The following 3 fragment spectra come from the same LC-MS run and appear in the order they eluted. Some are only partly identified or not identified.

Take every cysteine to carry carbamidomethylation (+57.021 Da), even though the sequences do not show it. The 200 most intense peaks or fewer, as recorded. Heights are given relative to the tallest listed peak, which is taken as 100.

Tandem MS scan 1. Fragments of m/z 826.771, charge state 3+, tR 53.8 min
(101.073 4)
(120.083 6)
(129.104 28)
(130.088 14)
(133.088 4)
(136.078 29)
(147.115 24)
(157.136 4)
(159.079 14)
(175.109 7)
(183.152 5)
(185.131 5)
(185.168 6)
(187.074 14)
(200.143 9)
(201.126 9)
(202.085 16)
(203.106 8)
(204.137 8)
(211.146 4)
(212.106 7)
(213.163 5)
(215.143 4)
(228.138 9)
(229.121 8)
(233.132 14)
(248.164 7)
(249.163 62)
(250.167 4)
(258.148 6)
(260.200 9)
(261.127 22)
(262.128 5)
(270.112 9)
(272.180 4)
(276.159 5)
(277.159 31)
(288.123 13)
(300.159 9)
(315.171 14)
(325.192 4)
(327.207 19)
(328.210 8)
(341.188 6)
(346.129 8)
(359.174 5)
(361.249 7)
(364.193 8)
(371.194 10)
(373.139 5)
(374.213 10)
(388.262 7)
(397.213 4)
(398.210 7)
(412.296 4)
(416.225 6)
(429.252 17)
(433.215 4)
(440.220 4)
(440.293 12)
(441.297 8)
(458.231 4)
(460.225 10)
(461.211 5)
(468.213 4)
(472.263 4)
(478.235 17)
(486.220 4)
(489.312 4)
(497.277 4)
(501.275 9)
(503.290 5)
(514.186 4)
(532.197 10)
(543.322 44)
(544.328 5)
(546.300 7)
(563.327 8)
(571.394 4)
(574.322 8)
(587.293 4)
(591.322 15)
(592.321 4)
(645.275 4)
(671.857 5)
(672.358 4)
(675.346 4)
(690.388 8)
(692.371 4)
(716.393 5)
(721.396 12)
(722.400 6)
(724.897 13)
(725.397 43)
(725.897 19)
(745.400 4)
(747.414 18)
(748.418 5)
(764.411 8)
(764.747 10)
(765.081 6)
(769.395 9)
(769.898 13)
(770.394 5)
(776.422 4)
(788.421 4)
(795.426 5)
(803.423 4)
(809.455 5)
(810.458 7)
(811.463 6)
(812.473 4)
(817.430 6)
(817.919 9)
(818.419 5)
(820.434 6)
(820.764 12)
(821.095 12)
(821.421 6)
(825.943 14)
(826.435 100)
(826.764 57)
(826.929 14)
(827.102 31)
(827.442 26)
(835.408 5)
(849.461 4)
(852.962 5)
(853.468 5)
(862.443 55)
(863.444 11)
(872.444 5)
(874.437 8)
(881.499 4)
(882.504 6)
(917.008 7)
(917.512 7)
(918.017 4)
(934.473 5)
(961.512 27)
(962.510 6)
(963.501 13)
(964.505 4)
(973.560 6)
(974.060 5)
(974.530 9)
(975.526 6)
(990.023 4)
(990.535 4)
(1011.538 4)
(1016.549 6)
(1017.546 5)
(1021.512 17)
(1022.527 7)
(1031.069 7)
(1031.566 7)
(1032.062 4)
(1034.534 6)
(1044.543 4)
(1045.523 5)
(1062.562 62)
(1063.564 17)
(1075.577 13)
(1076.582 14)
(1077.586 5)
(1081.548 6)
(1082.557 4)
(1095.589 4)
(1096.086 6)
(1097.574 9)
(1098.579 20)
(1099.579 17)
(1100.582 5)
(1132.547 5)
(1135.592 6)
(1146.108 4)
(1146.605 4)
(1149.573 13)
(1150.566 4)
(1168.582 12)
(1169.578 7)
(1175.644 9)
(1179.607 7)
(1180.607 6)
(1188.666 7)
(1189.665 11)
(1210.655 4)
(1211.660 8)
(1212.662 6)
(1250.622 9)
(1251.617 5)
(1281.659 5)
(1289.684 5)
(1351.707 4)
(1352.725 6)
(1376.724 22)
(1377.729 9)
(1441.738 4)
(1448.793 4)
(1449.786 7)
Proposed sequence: DATEDIKVNLKDTANQFADQLK isolated at M+1
Posterior probability: 0.99
Fragment ions:
* 101.073 = immonium Q
* 120.083 = immonium F
* 129.104 = y1-H2O
* 130.088 = y1-NH3
* 147.115 = y1
* 159.079 = a2
* 187.074 = b2
* 260.200 = y2
* 270.112 = b3-H2O
* 288.123 = b3
* 388.262 = y3
* 416.225 = y7-H2O²⁺
* 503.290 = y4
* 514.186 = b5-H2O
* 532.197 = b5
* 574.322 = y5
* 645.275 = b6
* 671.857 = b12²⁺
* 672.358 = b12²⁺ M+1
* 721.396 = y6
* 722.400 = y6 M+1
* 764.411 = y20³⁺
* 764.747 = y20³⁺ M+1
* 765.081 = y20³⁺ M+2
* 803.423 = y14²⁺
* 820.434 = prec-H2O³⁺
* 820.764 = prec-NH3³⁺
* 821.095 = prec-NH3³⁺ M+1
* 826.435 = prec³⁺
* 826.764 = prec³⁺ M+1
* 827.102 = prec³⁺ M+2
* 827.442 = prec³⁺ M+3
* 849.461 = y7
* 852.962 = y15²⁺
* 853.468 = y15²⁺ M+1
* 872.444 = b8
* 917.008 = y16²⁺
* 917.512 = y16²⁺ M+1
* 918.017 = y16²⁺ M+2
* 963.501 = y8
* 964.505 = y8 M+1
* 973.560 = y17²⁺
* 974.060 = y17²⁺ M+1
* 1031.069 = y18²⁺
* 1031.566 = y18²⁺ M+1
* 1032.062 = y18²⁺ M+2
* 1034.534 = y9
* 1045.523 = b19²⁺
* 1095.589 = y19²⁺
* 1096.086 = y19²⁺ M+1
* 1135.592 = y10
* 1146.108 = y20²⁺
* 1146.605 = y20²⁺ M+1
* 1210.655 = b11-NH3
* 1211.660 = b11-NH3 M+1
* 1212.662 = b11-NH3 M+2
* 1250.622 = y11
* 1251.617 = y11 M+1

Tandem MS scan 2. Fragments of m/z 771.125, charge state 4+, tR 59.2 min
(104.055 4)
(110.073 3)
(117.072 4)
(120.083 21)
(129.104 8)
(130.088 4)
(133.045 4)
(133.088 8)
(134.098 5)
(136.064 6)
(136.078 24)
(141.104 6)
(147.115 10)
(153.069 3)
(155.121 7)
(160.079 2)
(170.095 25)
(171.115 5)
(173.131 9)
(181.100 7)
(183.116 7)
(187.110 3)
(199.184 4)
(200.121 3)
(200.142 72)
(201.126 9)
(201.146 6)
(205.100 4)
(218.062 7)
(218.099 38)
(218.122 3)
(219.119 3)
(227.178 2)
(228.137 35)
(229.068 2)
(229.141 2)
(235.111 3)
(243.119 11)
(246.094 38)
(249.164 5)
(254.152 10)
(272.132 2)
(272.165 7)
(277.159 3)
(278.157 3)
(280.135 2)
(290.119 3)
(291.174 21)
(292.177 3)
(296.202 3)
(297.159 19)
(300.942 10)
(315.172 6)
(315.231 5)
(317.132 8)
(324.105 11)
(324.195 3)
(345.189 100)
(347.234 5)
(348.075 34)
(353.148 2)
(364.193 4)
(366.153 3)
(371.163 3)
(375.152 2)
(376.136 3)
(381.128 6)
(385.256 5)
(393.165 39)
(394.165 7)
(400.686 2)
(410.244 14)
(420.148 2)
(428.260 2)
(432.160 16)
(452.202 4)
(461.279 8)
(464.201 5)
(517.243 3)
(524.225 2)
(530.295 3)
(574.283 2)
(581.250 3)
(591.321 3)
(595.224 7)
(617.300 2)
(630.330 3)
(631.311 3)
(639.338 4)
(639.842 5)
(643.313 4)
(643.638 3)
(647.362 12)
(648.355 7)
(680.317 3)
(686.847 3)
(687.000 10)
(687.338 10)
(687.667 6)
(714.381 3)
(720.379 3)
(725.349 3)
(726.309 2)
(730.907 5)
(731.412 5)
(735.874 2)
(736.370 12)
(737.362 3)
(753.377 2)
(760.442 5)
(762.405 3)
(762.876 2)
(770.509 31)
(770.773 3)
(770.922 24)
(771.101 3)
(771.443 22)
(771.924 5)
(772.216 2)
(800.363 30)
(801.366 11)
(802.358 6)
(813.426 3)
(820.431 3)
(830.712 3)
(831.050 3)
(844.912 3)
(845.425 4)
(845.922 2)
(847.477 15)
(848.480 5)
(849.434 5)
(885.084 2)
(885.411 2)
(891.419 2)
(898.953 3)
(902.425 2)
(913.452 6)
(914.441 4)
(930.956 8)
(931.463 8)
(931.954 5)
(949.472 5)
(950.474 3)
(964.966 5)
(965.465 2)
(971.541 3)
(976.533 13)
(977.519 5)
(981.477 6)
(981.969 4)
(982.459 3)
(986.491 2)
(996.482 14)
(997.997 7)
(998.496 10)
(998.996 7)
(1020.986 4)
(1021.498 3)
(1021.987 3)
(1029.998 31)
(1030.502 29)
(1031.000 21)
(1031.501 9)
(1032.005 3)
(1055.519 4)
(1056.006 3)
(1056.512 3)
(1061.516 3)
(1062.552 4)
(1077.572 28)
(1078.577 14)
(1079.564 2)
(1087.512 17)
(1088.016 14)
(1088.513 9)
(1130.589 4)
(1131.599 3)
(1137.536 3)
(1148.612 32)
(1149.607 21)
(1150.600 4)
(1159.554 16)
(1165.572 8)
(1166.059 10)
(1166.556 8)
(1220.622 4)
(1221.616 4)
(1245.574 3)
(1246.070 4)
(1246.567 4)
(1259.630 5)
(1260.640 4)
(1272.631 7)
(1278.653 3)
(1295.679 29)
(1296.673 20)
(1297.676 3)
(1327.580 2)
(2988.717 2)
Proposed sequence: NISLYCGVDPTGDSMHIGHLIPFM(+15.99)MMK isolated at M+1
Posterior probability: 0.35
Could also be: NISLYCGVDPTGDSMHIGHLIPFMM(+15.99)MK isolated at M+1 0.30; NISLYCGVDPTGDSMHIGHLIPFMMM(+15.99)K isolated at M+1 0.20
Positional isomers that this scan does not fully resolve.
Fragment ions (best match):
* 104.055 = immonium M
* 110.073 = immonium H
* 120.083 = immonium F
* 129.104 = y1-H2O
* 130.088 = y1-NH3
* 133.045 = immonium C(cam)
* 136.078 = immonium Y
* 147.115 = y1
* 200.142 = a2
* 201.146 = a2 M+1
* 205.100 = y3²⁺
* 228.137 = b2
* 229.141 = b2 M+1
* 278.157 = y2
* 297.159 = b3-H2O
* 315.172 = b3
* 317.132 = int CGV
* 364.193 = int SLY
* 371.163 = int DPTG
* 381.128 = int YCG
* 400.686 = y6²⁺
* 410.244 = b4-H2O
* 428.260 = b4
* 432.160 = int CGVD
* 524.225 = int SLYC
* 574.283 = b5-NH3
* 591.321 = b5
* 687.000 = y18³⁺
* 687.338 = y18³⁺ M+1
* 687.667 = y18³⁺ M+2
* 725.349 = y19³⁺
* 735.874 = y12²⁺
* 736.370 = y12²⁺ M+1
* 800.363 = y6
* 801.366 = y6 M+1
* 830.712 = y22³⁺
* 831.050 = y22³⁺ M+1
* 844.912 = y14²⁺
* 885.084 = y23³⁺
* 885.411 = y23³⁺ M+1
* 891.419 = b24³⁺
* 898.953 = y16-CH4SO²⁺
* 902.425 = y15²⁺
* 913.452 = y7
* 930.956 = y16²⁺
* 931.463 = y16²⁺ M+1
* 949.472 = y17-CH4SO²⁺
* 981.477 = y17²⁺
* 997.997 = y18-CH4SO²⁺
* 998.496 = y18-CH4SO²⁺ M+1
* 998.996 = y18-CH4SO²⁺ M+2
* 1020.986 = y18-H2O²⁺
* 1029.998 = y18²⁺
* 1030.502 = y18²⁺ M+1
* 1031.000 = y18²⁺ M+2
* 1031.501 = y18²⁺ M+3
* 1055.519 = y19-CH4SO²⁺
* 1087.512 = y19²⁺
* 1088.016 = y19²⁺ M+1
* 1088.513 = y19²⁺ M+2
* 1165.572 = y21²⁺
* 1220.622 = y10
* 1221.616 = y10 M+1
* 1245.574 = y22²⁺
* 1246.070 = y22²⁺ M+1
* 1246.567 = y22²⁺ M+2

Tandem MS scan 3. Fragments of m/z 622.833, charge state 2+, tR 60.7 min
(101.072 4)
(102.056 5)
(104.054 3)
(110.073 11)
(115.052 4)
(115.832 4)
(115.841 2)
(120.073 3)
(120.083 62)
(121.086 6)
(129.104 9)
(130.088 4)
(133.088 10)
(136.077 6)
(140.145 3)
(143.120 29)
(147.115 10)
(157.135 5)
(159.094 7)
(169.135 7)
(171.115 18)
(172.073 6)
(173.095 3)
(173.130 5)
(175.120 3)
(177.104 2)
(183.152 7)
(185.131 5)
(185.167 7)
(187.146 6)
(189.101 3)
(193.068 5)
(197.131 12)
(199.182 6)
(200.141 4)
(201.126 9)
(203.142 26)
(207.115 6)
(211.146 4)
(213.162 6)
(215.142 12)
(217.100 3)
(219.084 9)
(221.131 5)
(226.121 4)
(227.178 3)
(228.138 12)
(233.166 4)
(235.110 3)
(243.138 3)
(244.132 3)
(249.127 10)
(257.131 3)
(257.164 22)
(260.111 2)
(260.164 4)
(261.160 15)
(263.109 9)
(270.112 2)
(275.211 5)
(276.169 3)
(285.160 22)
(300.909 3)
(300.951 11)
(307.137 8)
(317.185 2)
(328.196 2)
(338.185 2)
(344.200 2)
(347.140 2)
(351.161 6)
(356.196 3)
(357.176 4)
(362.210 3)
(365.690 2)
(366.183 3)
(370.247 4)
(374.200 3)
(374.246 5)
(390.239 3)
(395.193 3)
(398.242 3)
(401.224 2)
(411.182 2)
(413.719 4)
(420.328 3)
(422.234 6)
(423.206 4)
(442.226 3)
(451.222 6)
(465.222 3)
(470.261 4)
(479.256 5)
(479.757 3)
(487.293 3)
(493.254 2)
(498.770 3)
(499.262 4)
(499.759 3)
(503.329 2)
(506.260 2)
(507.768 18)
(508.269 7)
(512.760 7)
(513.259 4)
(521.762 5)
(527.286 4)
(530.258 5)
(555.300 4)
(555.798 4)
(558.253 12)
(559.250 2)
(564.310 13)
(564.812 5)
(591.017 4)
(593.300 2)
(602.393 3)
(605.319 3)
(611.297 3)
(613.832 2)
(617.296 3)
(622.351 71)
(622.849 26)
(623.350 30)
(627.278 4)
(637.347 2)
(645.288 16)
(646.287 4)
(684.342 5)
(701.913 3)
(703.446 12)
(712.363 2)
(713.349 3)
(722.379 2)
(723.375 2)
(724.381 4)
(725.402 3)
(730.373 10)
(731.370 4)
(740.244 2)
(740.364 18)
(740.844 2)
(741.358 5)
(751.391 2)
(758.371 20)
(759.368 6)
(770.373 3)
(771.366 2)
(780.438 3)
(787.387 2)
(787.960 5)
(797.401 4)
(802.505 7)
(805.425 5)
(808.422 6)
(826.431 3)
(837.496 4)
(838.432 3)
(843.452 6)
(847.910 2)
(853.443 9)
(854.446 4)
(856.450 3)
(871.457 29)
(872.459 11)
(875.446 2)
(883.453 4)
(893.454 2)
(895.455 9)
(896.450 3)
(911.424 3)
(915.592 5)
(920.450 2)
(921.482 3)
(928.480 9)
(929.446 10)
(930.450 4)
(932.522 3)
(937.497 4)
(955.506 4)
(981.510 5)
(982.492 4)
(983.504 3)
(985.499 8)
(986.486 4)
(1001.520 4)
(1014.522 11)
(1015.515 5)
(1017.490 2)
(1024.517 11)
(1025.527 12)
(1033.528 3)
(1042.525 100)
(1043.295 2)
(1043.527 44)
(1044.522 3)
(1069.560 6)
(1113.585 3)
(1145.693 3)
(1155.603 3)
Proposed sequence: FSWHSLLGGGLA
Posterior probability: 0.99
Fragment ions:
* 110.073 = immonium H
* 120.083 = immonium F
* 121.086 = immonium F M+1
* 159.094 = immonium W
* 172.073 = int GGG
* 185.131 = y2-H2O
* 203.142 = y2
* 207.115 = a2
* 217.100 = b2-H2O
* 228.138 = int LGG
* 235.110 = b2
* 260.164 = y3
* 285.160 = int LGGG
* 317.185 = y4
* 338.185 = int HSL
* 411.182 = int SWH
* 487.293 = y6
* 493.254 = b9²⁺
* 512.760 = b10-H2O²⁺
* 513.259 = b10-H2O²⁺ M+1
* 521.762 = b10²⁺
* 530.258 = a4
* 558.253 = b4
* 613.832 = prec-H2O²⁺
* 627.278 = b5-H2O
* 645.288 = b5
* 646.287 = b5 M+1
* 730.373 = a6
* 731.370 = a6 M+1
* 740.364 = b6-H2O
* 758.371 = b6
* 759.368 = b6 M+1
* 853.443 = b7-H2O
* 854.446 = b7-H2O M+1
* 871.457 = b7
* 872.459 = b7 M+1
* 928.480 = b8
* 985.499 = b9
* 1014.522 = a10
* 1024.517 = b10-H2O
* 1025.527 = b10-H2O M+1
* 1042.525 = b10
* 1043.527 = b10 M+1
* 1044.522 = b10 M+2
* 1155.603 = b11

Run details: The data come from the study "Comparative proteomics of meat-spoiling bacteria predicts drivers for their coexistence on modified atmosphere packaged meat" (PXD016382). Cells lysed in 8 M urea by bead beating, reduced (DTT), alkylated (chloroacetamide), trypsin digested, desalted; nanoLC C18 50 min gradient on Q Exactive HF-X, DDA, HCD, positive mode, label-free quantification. Conditions of this sample: material: bacterial cells; medium: meat simulation medium; time: exponential growth phase. Enzyme: trypsin. Note that the data were acquired on Q Exactive HF-X with HCD fragmentation.